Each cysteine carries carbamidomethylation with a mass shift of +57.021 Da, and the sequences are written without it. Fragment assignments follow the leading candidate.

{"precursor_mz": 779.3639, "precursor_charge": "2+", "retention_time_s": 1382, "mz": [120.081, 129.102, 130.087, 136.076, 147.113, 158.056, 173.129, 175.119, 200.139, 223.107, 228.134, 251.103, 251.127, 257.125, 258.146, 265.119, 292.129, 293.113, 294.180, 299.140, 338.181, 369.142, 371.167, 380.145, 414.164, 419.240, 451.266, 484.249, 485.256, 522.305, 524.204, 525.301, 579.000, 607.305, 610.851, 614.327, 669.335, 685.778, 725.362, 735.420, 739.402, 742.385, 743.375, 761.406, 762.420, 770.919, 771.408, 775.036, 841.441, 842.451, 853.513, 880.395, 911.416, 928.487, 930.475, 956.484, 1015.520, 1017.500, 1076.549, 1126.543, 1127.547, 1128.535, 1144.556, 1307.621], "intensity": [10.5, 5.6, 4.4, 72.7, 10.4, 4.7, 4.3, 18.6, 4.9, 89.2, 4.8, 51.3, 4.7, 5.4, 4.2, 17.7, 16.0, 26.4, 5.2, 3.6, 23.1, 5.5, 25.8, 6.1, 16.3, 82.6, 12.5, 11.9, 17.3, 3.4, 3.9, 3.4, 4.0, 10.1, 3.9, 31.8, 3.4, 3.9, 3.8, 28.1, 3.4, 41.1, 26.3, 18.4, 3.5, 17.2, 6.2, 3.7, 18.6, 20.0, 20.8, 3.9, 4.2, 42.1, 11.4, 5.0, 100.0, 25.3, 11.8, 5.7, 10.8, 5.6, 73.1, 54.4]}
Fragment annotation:
| m/z | ion |
|---|---|
| 175.12 | y1 +R |
| 338.18 | y2 +Y |
| 451.27 | y3 +L |
| 614.33 | y4 +Y |
| 742.39 | y5 +Q |
| 928.49 | y7 +SV |
| 1015.52 | y8 +S |
| 1144.56 | y9 +Q[+0.9840] |
| 1307.62 | y10 +Y |
| 251.10 | b2 +SY |
| 414.16 | b3 +Y |
| 725.36 | y5-NH3 |
| 1126.54 | y9-H2O |
| 1127.55 | y9-NH3 |
| 223.11 | a2 |
| 200.14 | int(VQ-CO) |
| 228.13 | int(VQ) |
| 265.12 | int(YQ[+0.9840]-CO) |
| 292.13 | int(QY) |
| 293.11 | int(YQ[+0.9840]) |
| 380.15 | int(YQ[+0.9840]S) |
| 136.08 | imm Y |
Ranked matches:
1) SYYQ[+0.9840]SSVQYLYR	almost certain
Modified residues: deamidation on Q4 | Formula: C72H100N16O23 | Protein: Dynein axonemal assembly factor 5 (DNAAF5, Q86Y56) | Location: 781-792 | Taxon: Homo sapiens | Residues whose order the peaks leave open: S1-Y2, S6-V7

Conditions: Origin (species): Homo sapiens. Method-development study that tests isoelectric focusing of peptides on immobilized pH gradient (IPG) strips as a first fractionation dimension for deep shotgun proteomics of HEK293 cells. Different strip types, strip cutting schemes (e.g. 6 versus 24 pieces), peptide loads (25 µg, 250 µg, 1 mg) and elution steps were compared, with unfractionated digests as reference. Sample details: run type: fraction series; strain: HEK293; material: cells; fraction: 18. Proteolysis: trypsin. The data were collected using HCD fragmentation.